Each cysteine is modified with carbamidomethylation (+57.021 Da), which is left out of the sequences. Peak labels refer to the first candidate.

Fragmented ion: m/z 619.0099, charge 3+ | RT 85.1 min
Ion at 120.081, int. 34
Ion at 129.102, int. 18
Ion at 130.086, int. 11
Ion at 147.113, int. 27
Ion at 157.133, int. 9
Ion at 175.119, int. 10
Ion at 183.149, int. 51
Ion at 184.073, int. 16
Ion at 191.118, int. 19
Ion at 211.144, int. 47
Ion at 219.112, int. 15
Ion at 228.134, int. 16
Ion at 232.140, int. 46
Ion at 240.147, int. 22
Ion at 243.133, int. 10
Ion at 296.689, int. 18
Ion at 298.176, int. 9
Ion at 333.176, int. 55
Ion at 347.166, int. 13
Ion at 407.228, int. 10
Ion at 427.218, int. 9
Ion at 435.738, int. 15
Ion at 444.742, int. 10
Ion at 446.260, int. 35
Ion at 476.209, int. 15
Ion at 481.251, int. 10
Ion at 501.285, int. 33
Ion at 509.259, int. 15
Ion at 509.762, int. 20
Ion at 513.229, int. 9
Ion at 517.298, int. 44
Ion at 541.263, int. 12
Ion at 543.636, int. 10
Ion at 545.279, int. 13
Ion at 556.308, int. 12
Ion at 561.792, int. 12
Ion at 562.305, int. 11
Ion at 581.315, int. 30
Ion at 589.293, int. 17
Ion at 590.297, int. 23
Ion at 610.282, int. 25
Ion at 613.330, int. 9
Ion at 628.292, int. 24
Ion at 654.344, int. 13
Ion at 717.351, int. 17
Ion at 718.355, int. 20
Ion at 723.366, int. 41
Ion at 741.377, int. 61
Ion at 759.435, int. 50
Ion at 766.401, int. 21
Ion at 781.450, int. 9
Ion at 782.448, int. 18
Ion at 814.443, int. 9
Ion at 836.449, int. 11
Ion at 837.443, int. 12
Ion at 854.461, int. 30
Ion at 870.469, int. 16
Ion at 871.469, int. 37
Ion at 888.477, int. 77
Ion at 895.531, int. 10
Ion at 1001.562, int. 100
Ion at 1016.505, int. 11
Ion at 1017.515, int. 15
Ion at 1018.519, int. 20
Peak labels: y_8 at 1001.562, y_7 at 888.477, b_7 at 741.377, y_3 at 333.176, a_2 at 183.149, y_6 at 759.435, b_2 at 211.144, y_5 at 517.298, b_7-H2O at 723.366, y_15(2+) at 871.469, y_4 at 446.260, y_8(2+) at 501.285, b_8 at 854.461, y_15(3+) at 581.315, y_1 at 147.113, int PLSENS at 628.292, y_13(2+) at 766.401, y_1-H2O at 129.102, y_7-H2O at 870.469, y_7-H2O(2+) at 435.738, b_6 at 654.344, int PLSEN at 541.263, int IEK[GG]A at 556.308, b_8-H2O at 836.449, y_1-NH3 at 130.086, int IE at 243.133, y_7(2+) at 444.742, precursor-NH3(3+) at 613.330, int PLSE at 427.218, int PLS at 298.176
Potential peptides:
1) IPLSENSIIEK[GG]ALGEK [0.99]
Calculated monoisotopic mass: 1854.0098 Da; Precursor error: -1.1 ppm; Bonds covered: 12 of 15; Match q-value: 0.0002; From protein: 60s ribosomal protein l7 (A0A0F7SMR6); Stretches of unproven order: S4-N6, G14-E15

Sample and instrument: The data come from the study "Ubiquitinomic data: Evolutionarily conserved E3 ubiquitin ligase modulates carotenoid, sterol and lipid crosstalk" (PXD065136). This one is from Phaffia rhodozyma. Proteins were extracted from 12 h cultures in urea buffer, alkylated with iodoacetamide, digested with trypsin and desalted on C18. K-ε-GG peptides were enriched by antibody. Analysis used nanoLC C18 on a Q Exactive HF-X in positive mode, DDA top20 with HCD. Recorded for this sample: strain: CBS 6938; material: cells; time: 12 h culture; extract: K-ε-GG ubiquitin remnant peptide enrichment. Proteins were subjected to digestion with trypsin. Which instrument and fragmentation? Q Exactive HF-X and HCD.